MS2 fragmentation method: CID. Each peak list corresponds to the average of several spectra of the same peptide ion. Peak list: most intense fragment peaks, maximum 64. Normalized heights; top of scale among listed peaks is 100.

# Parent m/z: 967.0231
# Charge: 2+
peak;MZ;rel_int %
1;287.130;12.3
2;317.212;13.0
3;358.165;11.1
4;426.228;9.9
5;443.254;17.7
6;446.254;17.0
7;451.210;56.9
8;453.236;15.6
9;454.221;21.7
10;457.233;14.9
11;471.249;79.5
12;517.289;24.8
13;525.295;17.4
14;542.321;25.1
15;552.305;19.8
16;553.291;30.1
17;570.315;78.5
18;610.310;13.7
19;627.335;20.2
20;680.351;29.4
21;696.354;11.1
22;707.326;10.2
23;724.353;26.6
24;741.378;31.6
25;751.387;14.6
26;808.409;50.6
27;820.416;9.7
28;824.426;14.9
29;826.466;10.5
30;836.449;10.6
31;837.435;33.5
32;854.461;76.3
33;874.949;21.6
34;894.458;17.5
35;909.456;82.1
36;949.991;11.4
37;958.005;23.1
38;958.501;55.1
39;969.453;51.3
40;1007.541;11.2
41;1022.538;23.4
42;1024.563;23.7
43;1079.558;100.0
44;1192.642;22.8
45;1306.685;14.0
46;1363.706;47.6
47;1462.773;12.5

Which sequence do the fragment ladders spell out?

The precursor ion (m/z 967.0231, charge 2+) has a neutral mass of 1932.032 Da.

In the y series, reading runs from the C-terminus and begins at water plus a proton (19.018):
y 317.212: +298.194 = a gap of unknown composition
y 446.254: +129.042 = E
y 517.289: +71.035 = A
y 680.351: +163.062 = Y
y 751.387: +71.036 = A
y 808.409: +57.022 = G
y 909.456: +101.047 = T
y 1022.538: +113.082 = L/I
y 1079.558: +57.020 = G
y 1192.642: +113.084 = L/I
y 1306.685: +114.043 = N
y 1363.706: +57.021 = G
y 1462.773: +99.067 = V
Mass difference, last y ion to MH+: 470.27 = a gap of unknown composition

The b series is read from the N-terminus and starts from a proton (1.007):
b 471.249: +470.242 = a gap of unknown composition
b 570.315: +99.066 = V
b 627.335: +57.020 = G
b 741.378: +114.043 = N
b 854.461: +113.083 = L/I
b 1024.563: +170.102 = a gap that could be A + V, or G + L/I

Partial sequence: {470.242}VGNLGLTGAYAE{298.194}. L is written for L/I.

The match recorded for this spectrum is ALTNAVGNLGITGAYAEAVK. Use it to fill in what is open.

- ALTNA: calculated 470.249, observed 470.242
- AVK: calculated 298.200, observed 298.194
The whole peptide comes to 1932.032 Da, against 1932.032 measured.

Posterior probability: 99%
Peak labels: internal TNA (287.13) | y3 (317.21) | a5 (443.25) | y4 (446.25) | b5-H2O (453.24) | b5-NH3 (454.22) | b5 (471.25) | y5 (517.29) | a6 (542.32) | b6-H2O (552.31) | b6-NH3 (553.29) | b6 (570.32) | b7-NH3 (610.31) | b7 (627.34) | y6 (680.35) | b8-NH3 (724.35) | b8 (741.38) | y7 (751.39) | y8 (808.41) | y17²⁺ (824.43) | a9 (826.47) | b9-H2O (836.45) | b9-NH3 (837.44) | b9 (854.46) | y18²⁺ (874.95) | b10-NH3 (894.46) | y9 (909.46) | precursor-H2O²⁺ (958.01) | precursor-NH3²⁺ (958.50) | b11-NH3 (1007.54) | y10 (1022.54) | b11 (1024.56) | y11 (1079.56) | y12 (1192.64) | y13 (1306.69) | y14 (1363.71) | y15 (1462.77)